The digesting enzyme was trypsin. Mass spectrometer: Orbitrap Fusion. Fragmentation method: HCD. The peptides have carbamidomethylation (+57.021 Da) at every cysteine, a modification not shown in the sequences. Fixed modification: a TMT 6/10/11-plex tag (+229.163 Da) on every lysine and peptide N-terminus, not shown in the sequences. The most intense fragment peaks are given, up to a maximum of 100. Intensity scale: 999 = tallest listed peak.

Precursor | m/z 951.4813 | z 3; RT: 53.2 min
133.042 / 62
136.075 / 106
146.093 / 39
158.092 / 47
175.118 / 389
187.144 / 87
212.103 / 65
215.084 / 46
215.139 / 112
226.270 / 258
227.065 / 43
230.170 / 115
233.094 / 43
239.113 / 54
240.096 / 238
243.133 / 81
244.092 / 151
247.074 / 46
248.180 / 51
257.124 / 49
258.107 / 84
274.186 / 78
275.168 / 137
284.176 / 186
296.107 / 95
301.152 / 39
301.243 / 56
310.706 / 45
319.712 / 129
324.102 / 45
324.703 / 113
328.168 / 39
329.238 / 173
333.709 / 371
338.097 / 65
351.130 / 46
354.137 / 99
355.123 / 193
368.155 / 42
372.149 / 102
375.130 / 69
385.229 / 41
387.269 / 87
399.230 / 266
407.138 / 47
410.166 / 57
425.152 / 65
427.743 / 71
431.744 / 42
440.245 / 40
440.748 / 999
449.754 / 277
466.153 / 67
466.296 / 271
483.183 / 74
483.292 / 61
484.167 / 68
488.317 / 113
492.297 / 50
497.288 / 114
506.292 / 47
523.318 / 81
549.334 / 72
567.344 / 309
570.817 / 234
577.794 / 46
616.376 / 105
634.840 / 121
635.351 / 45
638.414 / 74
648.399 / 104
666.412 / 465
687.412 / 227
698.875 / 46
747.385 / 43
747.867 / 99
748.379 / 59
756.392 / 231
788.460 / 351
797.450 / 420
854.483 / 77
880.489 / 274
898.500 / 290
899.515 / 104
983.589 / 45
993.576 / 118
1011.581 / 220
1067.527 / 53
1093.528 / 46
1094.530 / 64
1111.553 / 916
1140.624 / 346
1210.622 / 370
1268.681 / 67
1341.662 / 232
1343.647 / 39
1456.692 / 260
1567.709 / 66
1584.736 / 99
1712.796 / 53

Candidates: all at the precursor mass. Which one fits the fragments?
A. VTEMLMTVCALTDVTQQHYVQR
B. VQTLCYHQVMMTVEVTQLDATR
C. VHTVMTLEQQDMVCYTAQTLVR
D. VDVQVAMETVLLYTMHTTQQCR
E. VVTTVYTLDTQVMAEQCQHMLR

C.

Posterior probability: 99%
Fragment matches:
- b(6)-H2O^2, 440.748
- y(9), 1111.553
- b(4), 666.412
- b(5), 797.450
- y(1), 175.118
- b(4)^2, 333.709
- y(10), 1210.622
- y(7), 788.460
- b(8), 1140.624
- b(3), 567.344
- b(6), 898.500
- b(6)^2, 449.754
- b(6)-H2O, 880.489
- b(2), 466.296
- b(5)^2, 399.230
- y(12), 1456.692
- int. EQ-H2O, 240.096
- b(8)^2, 570.817
- y(11), 1341.662
- b(11)^2, 756.392
- y(6), 687.412
- b(7), 1011.581
- b(3)^2, 284.176
- b(1), 329.238
- int. QD, 244.092
- b(3)-H2O^2, 275.168
- b(9)^2, 634.840
- b(7)-H2O, 993.576
- intact tag, 230.170
- b(7)-H2O^2, 497.288
- y(4), 488.317
- b(4)-H2O^2, 324.703
- int. TL, 215.139
- Imm-Y, 136.075
- y(5), 616.376
- b(4)-H2O, 648.399
- int. QQD, 372.149
- y(13), 1584.736
- b(11)-NH3^2, 747.867
- int. CY-CO, 296.107
- y(3), 387.269
- int. TL-CO, 187.144
- int. EQ, 258.107
- int. LE, 243.133
- y(2), 274.186
- a(4), 638.414
- b(3)-H2O, 549.334
- int. QDM, 375.130
- b(9), 1268.681
- y(13)-NH3, 1567.709
- y(9)-NH3, 1094.530
- Imm-C(cam), 133.042
- a(1), 301.243
- int. HT, 239.113
- y(14), 1712.796
- int. QQ, 257.124
- b(7)^2, 506.292
- y(1)-NH3, 158.092
- int. DM, 247.074
- int. MT-H2O, 215.084
- b(10)^2, 698.875
- a(7), 983.589
- int. CY, 324.102
- b(11)-H2O^2, 747.385
- int. MT, 233.094
- int. TAQ, 301.152